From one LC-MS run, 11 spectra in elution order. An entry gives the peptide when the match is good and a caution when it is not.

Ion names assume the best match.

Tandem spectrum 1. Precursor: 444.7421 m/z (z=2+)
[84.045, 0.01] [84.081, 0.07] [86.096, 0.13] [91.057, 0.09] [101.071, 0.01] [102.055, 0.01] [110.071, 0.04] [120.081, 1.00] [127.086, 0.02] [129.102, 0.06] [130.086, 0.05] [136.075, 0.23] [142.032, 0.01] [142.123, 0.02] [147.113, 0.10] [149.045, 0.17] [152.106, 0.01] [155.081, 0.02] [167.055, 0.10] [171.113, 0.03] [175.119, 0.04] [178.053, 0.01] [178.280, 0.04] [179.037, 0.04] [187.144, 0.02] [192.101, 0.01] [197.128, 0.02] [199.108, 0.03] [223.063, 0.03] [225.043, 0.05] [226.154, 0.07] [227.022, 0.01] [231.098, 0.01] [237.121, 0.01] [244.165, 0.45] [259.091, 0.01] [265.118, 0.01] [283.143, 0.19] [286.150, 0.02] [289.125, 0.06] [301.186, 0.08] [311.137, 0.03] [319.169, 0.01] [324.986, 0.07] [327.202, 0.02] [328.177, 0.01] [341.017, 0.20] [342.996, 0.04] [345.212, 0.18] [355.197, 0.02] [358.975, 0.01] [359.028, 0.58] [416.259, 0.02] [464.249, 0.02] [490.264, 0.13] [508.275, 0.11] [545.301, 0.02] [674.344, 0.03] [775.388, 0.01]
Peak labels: 175.119 [y1 +R] | 416.259 [y3 +IQ] | 545.301 [y4 +E] | 674.344 [y5 +E] | 775.388 [y6 +T] | 286.150 [y2-NH3] | 197.128 [b2-H2O] | 187.144 [a2] | 84.045 [imm E-H2O] | 86.096 [imm L/I] | 101.071 [imm Q] | 102.055 [imm E]
Top candidate: LTEEIQR, 85%

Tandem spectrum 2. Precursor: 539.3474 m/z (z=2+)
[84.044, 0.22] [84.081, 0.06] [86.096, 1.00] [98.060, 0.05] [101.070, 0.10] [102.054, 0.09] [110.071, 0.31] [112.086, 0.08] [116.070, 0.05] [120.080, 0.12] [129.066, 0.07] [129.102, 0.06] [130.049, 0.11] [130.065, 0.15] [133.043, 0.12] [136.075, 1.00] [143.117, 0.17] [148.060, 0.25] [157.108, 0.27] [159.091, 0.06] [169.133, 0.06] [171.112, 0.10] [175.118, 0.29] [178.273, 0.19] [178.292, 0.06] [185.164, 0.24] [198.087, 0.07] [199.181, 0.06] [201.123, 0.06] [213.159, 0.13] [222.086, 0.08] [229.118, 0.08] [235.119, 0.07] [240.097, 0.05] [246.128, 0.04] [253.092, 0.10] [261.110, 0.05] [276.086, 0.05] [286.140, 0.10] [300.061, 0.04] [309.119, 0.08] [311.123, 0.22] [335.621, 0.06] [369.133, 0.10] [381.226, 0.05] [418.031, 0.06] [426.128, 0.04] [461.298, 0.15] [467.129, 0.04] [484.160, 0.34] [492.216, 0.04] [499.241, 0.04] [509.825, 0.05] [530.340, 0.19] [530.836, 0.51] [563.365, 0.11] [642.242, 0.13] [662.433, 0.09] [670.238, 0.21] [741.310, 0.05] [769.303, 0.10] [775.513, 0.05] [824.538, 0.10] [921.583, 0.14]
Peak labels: 175.118 [y1 +R] | 824.538 [y7] | 921.583 [y8 +P] | 461.298 [y8++] | 563.365 [b5] | 662.433 [b6 +V] | 775.513 [b7 +L] | 157.108 [y1-H2O] | 530.340 [precursor-H2O++] | 530.836 [precursor-NH3++] | 84.044 [imm Q-NH3] | 86.096 [imm L/I] | 101.070 [imm Q] | 112.086 [imm R-NH3]
Top candidate: RPPVIVLQR, 85%

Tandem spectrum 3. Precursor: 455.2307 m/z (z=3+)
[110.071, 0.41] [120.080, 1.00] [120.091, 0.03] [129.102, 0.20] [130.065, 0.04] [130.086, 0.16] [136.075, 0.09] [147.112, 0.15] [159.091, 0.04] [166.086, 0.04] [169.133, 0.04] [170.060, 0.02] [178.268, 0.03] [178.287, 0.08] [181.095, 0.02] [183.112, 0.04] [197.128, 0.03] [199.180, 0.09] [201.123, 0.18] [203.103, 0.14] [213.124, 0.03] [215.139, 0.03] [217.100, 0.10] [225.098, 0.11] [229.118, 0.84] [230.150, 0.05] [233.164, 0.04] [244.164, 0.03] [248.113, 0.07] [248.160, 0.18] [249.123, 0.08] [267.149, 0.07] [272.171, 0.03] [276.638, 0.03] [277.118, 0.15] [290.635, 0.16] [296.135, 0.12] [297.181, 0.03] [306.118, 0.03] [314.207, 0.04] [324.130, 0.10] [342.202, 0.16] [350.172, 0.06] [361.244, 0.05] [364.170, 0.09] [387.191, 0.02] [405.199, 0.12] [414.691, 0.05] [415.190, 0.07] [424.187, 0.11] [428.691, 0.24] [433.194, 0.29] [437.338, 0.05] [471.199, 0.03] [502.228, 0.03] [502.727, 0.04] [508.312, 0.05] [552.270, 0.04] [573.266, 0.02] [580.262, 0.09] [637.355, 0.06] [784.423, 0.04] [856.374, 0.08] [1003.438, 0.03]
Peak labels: 147.112 [y1 +K] | 248.160 [y2 +T] | 361.244 [y3 +L] | 508.312 [y4 +F] | 637.355 [y5 +E] | 784.423 [y6 +F] | 225.098 [b2 +HS] | 296.135 [b3 +A] | 433.194 [b4 +H] | 217.100 [b4++] | 580.262 [b5 +F] | 290.635 [b5++] | 364.170 [b6++ +F] | 856.374 [b7 +E] | 428.691 [b7++] | 1003.438 [b8 +F] | 502.228 [b8++] | 129.102 [y1-H2O] | 130.086 [y1-NH3] | 230.150 [y2-H2O] | 405.199 [a4] | 552.270 [a5] | 197.128 [int(LT-H2O)] | 215.139 [int(LT)] | 249.123 [int(FE-CO)] | 277.118 [int(FE)] | 424.187 [int(FFE)] | 110.071 [imm H] | 120.080 [imm F]
Top candidate: HSAHFFEFLTK, 99%

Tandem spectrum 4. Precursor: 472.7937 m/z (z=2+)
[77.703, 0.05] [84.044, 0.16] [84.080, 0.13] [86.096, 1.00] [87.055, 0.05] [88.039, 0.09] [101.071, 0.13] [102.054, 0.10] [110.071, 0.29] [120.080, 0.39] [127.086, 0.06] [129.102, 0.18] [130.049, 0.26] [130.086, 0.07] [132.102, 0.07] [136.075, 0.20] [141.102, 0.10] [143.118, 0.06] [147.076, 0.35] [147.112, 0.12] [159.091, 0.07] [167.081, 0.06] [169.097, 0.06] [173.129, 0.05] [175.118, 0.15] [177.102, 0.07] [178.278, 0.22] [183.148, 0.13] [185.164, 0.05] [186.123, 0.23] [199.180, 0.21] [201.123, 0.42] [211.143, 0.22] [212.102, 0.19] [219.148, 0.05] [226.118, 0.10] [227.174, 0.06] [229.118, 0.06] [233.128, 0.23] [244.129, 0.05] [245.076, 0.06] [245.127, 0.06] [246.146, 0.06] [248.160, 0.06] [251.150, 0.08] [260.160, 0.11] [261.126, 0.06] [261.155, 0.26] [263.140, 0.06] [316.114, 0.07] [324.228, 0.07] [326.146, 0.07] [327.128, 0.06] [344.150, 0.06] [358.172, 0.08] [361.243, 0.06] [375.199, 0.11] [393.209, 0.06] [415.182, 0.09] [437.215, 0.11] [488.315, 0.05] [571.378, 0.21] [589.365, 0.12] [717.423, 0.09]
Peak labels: 147.112 [y1 +K] | 248.160 [y2 +T] | 361.243 [y3 +I] | 571.378 [y5 +PL] | 211.143 [b2 +IP] | 129.102 [y1-H2O] | 130.086 [y1-NH3] | 717.423 [y6-NH3] | 183.148 [a2] | 324.228 [int(PLI)] | 358.172 [int(PYP)] | 84.080 [imm K-NH3] | 86.096 [imm L/I] | 136.075 [imm Y]
Top candidate: IPYPLITK, 70%

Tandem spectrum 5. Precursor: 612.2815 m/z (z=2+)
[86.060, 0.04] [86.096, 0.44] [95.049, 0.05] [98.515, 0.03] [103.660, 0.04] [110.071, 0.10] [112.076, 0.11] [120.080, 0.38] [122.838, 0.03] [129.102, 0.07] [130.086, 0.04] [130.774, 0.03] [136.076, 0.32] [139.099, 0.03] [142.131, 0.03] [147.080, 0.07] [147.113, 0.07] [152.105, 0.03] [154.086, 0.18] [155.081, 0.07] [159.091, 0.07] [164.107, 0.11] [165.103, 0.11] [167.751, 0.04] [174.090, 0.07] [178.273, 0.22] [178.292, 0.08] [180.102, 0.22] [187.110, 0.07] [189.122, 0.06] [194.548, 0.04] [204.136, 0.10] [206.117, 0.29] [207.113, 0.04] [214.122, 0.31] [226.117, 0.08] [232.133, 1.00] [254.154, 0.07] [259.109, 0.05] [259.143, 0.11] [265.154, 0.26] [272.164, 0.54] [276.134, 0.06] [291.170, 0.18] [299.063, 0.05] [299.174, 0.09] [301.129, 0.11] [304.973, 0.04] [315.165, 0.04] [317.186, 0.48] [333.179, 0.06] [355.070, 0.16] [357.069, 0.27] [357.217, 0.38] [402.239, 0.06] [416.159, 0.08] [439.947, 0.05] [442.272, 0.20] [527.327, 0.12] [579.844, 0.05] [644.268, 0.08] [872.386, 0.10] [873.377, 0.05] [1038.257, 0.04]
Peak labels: 189.122 [y2 +IG] | 301.129 [b2 +YH] | 416.159 [b3 +D] | 644.268 [b5 +LD] | 872.386 [b7 +ID] | 86.096 [imm L/I] | 110.071 [imm H] | 136.076 [imm Y]
Top candidate: YHDLDIDYIG, 55%

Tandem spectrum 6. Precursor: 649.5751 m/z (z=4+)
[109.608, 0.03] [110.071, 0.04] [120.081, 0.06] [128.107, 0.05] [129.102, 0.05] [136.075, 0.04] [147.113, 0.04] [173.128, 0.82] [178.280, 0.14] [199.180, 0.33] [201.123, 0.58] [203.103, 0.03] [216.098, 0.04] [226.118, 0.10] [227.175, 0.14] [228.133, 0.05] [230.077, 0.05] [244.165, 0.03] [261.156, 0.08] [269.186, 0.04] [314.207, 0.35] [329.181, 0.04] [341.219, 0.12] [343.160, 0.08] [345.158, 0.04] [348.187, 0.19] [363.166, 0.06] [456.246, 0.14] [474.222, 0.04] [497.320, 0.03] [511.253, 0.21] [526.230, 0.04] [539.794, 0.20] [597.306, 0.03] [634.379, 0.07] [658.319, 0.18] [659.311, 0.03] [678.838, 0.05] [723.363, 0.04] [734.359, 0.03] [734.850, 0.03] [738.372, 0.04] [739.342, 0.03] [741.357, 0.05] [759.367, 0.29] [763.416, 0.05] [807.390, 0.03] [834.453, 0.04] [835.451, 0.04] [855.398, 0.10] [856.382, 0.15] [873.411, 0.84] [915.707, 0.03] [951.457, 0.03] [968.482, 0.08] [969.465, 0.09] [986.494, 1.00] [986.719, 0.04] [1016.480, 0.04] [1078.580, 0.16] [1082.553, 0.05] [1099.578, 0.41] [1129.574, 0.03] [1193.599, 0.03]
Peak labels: 147.113 [y1 +K] | 244.165 [y2 +P] | 497.320 [y4 +RP] | 634.379 [y5 +H] | 763.416 [y6 +E] | 834.453 [y7 +A] | 1078.580 [y9 +PF] | 539.794 [y9++] | 1193.599 [y10 +D] | 597.306 [y10++] | 678.838 [y11++ +Y] | 807.390 [y13++ +EQ] | 227.175 [b2 +LL] | 341.219 [b3 +N] | 456.246 [b4 +D] | 129.102 [y1-H2O] | 734.359 [y12-NH3++] | 199.180 [a2] | 110.071 [imm H] | 120.081 [imm F] | 136.075 [imm Y] | 835.451 [y7 isotope]
Top candidate: LLNDIPQSTEQYDPFAEHRPPK, 99%

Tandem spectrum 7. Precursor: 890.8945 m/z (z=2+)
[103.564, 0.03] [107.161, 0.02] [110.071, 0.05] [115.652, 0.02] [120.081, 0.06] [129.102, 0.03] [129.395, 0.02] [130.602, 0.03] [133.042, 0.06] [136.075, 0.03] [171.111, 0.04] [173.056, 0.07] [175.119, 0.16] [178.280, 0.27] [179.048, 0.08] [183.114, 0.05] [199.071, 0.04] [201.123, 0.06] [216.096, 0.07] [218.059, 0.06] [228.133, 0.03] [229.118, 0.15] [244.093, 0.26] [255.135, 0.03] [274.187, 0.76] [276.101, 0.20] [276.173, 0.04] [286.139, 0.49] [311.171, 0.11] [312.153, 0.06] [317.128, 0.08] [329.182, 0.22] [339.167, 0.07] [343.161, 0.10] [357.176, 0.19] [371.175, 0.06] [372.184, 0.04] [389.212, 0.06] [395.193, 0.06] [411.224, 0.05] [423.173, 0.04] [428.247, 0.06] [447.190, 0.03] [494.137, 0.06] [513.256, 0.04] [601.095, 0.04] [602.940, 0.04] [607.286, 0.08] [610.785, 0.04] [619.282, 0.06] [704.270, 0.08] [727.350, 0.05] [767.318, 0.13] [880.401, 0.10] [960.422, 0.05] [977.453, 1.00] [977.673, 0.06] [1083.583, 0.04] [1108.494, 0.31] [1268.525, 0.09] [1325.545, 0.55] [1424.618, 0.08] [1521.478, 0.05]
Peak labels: 175.119 [y1 +R] | 274.187 [y2 +V] | 389.212 [y3 +D] | 607.286 [y5 +SM] | 767.318 [y6 +C(+57.02)] | 880.401 [y7 +L] | 977.453 [y8 +P] | 1108.494 [y9 +M] | 1268.525 [y10 +C(+57.02)] | 1325.545 [y11 +G] | 1424.618 [y12 +V] | 229.118 [b2 +LD] | 286.139 [b3 +G] | 357.176 [b4 +A] | 372.184 [y3-NH3] | 960.422 [y8-NH3] | 339.167 [b4-H2O] | 201.123 [a2] | 329.182 [a4] | 171.111 [int(AV)] | 173.056 [int(DG)] | 218.059 [int(GC(+57.02))] | 228.133 [int(GAV)] | 244.093 [int(DGA)] | 317.128 [int(VGC(+57.02))] | 343.161 [int(DGAV)] | 371.175 [int(PLC(+57.02))] | 494.137 [int(C(+57.02)SMD)] | 704.270 [int(PLC(+57.02)SMD)] | 133.042 [imm C(cam)]
Top candidate: LDGAVGC(+57.02)MPLC(+57.02)SMDVR, 99%

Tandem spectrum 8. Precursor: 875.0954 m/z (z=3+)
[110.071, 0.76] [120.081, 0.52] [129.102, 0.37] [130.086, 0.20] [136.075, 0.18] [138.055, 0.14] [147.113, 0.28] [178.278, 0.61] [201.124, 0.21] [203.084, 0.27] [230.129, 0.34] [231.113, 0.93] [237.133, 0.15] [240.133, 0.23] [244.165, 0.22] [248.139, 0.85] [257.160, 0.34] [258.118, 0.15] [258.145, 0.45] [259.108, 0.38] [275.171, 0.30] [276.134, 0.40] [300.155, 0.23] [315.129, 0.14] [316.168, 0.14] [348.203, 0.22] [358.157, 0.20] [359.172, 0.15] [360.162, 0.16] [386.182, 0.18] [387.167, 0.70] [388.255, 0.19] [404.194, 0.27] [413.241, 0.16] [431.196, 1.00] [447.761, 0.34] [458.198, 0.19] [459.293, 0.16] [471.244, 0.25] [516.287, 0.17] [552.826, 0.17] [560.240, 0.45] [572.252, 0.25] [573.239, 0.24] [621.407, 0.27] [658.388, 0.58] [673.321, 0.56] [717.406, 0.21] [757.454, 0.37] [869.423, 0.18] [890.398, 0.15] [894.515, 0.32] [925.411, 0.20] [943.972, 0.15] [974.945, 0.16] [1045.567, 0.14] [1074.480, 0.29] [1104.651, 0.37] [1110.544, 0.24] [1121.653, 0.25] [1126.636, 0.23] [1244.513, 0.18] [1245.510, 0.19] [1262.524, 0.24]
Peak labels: 147.113 [y1 +K] | 275.171 [y2 +Q] | 388.255 [y3 +L] | 459.293 [y4 +A] | 658.388 [y6 +AQ] | 757.454 [y7 +V] | 894.515 [y8 +H] | 447.761 [y8++] | 1104.651 [y10 +PL] | 552.826 [y10++] | 1110.544 [y20++] | 276.134 [b2 +QF] | 404.194 [b3 +Q] | 925.411 [b8] | 1262.524 [b11 +LSD(+21.98)] | 129.102 [y1-H2O] | 130.086 [y1-NH3] | 257.160 [y2-H2O] | 258.145 [y2-NH3] | 259.108 [b2-NH3] | 386.182 [b3-H2O] | 387.167 [b3-NH3] | 458.198 [b4-NH3] | 1244.513 [b11-H2O] | 1245.510 [b11-NH3] | 974.945 [b17-NH3++] | 1074.480 [b19-NH3++] | 248.139 [a2] | 869.423 [precursor-NH3+++] | 201.124 [int(SL)] | 237.133 [int(HV)] | 315.129 [int(QAD)] | 348.203 [int(PLH)] | 110.071 [imm H] | 120.081 [imm F]
Top candidate: QFQADFTSLSDQEPLHVAQALQK with a sodium ion in place of a proton (+21.982 Da); the site is not settled, 90%

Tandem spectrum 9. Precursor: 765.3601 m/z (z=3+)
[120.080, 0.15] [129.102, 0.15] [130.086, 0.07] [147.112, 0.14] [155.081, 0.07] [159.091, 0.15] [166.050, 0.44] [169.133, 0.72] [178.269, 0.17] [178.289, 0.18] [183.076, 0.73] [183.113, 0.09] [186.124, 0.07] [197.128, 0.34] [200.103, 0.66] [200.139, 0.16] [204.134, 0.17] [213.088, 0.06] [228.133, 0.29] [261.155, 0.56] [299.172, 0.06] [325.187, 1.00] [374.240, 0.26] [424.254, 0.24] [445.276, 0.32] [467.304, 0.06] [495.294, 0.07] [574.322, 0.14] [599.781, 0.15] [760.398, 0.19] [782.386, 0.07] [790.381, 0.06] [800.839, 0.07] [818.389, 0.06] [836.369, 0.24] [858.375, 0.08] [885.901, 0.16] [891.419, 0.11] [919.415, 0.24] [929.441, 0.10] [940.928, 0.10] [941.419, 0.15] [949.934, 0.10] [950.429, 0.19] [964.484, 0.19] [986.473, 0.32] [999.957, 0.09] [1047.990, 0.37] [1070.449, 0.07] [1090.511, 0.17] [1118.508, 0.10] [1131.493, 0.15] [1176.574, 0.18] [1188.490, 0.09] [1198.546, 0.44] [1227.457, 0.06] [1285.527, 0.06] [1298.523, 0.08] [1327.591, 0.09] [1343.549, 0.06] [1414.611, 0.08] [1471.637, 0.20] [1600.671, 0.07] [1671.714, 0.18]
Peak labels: 147.112 [y1 +K] | 204.134 [y2 +G] | 261.155 [y3 +G] | 374.240 [y4 +L] | 445.276 [y5 +A] | 574.322 [y6 +E] | 760.398 [y7 +W] | 964.484 [y9 +GF] | 1198.546 [y11 +PD(+21.98)] | 599.781 [y11++] | 1327.591 [y12 +E] | 1414.611 [y13 +S] | 1471.637 [y14 +G] | 1600.671 [y15 +E] | 800.839 [y15++] | 1671.714 [y16 +A] | 836.369 [y16++] | 885.901 [y17++ +V] | 949.934 [y18++ +Q] | 1047.990 [y20++ +PV] | 200.103 [b2 +AQ] | 129.102 [y1-H2O] | 130.086 [y1-NH3] | 186.124 [y2-H2O] | 940.928 [y18-H2O++] | 941.419 [y18-NH3++] | 183.076 [b2-NH3] | 169.133 [int(PV-CO)] | 197.128 [int(PV)] | 200.139 [int(VQ-CO)] | 228.133 [int(VQ)] | 299.172 [int(QVA)] | 325.187 [int(QPV)] | 424.254 [int(PVQV)] | 495.294 [int(PVQVA)] | 120.080 [imm F] | 159.091 [imm W] | 950.429 [y18++ isotope]
Top candidate: AQPVQVAEGSEPDGFWEALGGK with a sodium ion in place of a proton (+21.982 Da) (unlocalised), 90%

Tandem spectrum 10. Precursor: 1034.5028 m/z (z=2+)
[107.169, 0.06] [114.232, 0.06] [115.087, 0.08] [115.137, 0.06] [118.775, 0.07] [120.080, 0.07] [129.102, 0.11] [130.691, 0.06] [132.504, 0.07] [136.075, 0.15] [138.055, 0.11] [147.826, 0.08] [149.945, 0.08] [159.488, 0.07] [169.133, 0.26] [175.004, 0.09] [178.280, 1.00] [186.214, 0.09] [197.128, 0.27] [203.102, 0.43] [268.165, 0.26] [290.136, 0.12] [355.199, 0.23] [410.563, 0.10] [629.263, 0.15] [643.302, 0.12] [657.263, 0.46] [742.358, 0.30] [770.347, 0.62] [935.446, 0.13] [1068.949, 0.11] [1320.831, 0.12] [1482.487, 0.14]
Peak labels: 203.102 [y2 +PS] | 290.136 [y3 +S] | 657.263 [b5] | 770.347 [b6 +I] | 268.165 [int(PVA)] | 355.199 [int(PVAS)] | 120.080 [imm F]
Top candidate: FNEEHIPDSPFVVPVASPS, 60%

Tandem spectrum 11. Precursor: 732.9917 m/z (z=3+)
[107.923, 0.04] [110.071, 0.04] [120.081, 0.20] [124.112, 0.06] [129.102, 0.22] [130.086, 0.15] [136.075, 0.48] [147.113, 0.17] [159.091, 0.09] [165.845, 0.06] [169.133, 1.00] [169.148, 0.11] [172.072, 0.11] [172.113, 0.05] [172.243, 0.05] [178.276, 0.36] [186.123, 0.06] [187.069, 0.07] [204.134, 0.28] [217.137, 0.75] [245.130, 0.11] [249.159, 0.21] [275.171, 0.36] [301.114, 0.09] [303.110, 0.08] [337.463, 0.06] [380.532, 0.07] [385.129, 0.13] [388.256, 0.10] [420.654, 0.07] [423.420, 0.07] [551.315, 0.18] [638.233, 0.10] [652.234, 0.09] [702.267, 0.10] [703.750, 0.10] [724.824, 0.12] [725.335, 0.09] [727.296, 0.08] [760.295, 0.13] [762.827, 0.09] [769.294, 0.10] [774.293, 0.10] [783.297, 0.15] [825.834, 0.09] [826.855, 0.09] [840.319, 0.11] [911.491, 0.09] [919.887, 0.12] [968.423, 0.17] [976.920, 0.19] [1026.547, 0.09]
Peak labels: 147.113 [y1 +K] | 204.134 [y2 +G] | 275.171 [y3 +A] | 388.256 [y4 +I] | 551.315 [y5 +Y] | 911.491 [y9] | 826.855 [y16++] | 919.887 [y18++ +GE] | 976.920 [y19++ +N] | 245.130 [b2 +IM] | 129.102 [y1-H2O] | 130.086 [y1-NH3] | 186.123 [y2-H2O] | 968.423 [y19-NH3++] | 217.137 [a2] | 172.072 [int(NG)] | 187.069 [int(GE)] | 301.114 [int(NGE)] | 303.110 [int(MNG)] | 120.081 [imm F] | 136.075 [imm Y]
Top candidate: IMNGEADAMSLDGGFVYIAGK with a calcium ion in place of two protons (+37.947 Da) (unlocalised), 40%

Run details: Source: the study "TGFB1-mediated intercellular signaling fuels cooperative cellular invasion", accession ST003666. The sample analysed here came from Homo sapiens. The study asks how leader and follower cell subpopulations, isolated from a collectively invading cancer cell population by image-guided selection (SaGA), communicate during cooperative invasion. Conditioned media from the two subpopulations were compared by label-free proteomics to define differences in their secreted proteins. Conditions of this sample: material: conditioned medium; strain: follower subpopulation. The peptides result from digestion with trypsin. Acquisition: HCD on Thermo Orbitrap Fusion Lumos Tribrid.